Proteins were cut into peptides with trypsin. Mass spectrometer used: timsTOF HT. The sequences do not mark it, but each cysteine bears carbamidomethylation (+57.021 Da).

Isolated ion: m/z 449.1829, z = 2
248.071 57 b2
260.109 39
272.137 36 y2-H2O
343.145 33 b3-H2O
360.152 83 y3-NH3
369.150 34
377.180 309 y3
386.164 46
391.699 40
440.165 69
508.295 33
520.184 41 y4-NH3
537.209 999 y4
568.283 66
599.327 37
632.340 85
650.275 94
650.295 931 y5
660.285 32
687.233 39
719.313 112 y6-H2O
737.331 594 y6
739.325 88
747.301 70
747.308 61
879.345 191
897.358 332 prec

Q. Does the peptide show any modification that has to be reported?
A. Nope.

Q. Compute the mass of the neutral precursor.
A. 896.351 Da [(m/z − 1.00728) × 2].

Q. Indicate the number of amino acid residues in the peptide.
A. 7 residues.

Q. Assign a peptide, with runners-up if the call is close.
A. CSLCSDR, confident, 99%

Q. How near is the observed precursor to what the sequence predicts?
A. Calculated m/z 449.1813 implies an error of +3.6 ppm.

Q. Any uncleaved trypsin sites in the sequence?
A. The peptide contains none.

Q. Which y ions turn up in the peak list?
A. y3, y4, y5 and y6.